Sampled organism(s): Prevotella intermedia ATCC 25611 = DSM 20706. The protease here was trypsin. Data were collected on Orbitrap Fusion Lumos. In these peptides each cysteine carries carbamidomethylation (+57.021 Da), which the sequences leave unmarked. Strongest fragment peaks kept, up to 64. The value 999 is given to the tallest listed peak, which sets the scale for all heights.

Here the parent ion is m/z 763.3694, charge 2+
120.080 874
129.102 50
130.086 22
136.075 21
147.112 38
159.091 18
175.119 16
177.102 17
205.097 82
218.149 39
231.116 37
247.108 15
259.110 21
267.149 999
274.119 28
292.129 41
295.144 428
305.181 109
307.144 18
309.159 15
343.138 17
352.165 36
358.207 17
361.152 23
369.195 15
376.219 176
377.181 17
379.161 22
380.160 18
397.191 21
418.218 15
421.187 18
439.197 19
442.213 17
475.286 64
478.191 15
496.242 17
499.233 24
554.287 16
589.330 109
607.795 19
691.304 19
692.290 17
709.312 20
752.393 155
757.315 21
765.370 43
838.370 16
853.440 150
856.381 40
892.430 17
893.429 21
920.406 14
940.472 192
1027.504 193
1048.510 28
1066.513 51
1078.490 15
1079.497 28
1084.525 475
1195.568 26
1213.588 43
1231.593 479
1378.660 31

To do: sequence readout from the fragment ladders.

The precursor at m/z 763.3694, charge 2+, has a neutral mass of 1524.724 Da.

y-ion ladder, read starting at the C-terminus, from H2O plus a proton (19.018):
y1 147.112: +128.094 = K
y2 218.149: +71.037 = A
y3 305.181: +87.032 = S
y4 376.219: +71.038 = A
y5 475.286: +99.067 = V
y6 589.330: +114.044 = N
y7 752.393: +163.063 = Y
y8 853.440: +101.047 = T
y9 940.472: +87.032 = S
y10 1027.504: +87.032 = S
y11 1084.525: +57.021 = G
y12 1231.593: +147.068 = F
y13 1378.660: +147.067 = F
Gap from the last y ion to MH+: 147.07 = F

The b ions, taken from the N-terminus, build up from a proton (1.007):
b2 295.144: +294.137 = tentatively F + F
b3 442.213: +147.069 = F
b4 499.233: +57.020 = G

Matched peptide: FFFGSSTYNVASAK. Calculated mass: 1524.725 Da.

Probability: 99%
Annotated peaks:
147.11  y1
218.15  y2
305.18  y3
376.22  y4
475.29  y5
589.33  y6
752.39  y7
853.44  y8
940.47  y9
1027.50  y10
1084.53  y11
1231.59  y12
1378.66  y13
295.14  b2
442.21  b3
499.23  b4
129.10  y1-H2O
130.09  y1-NH3
358.21  y4-H2O
418.22  y8-H2O^2
1066.51  y11-H2O
1213.59  y12-H2O
267.15  a2
177.10  FG-CO internal
205.10  FG internal
274.12  FGS-H2O internal
292.13  FGS internal
352.17  FFG internal
361.15  TYN-H2O internal
377.18  YNV internal
379.16  TYN internal
439.20  FFGS internal
120.08  Imm-F
136.08  Imm-Y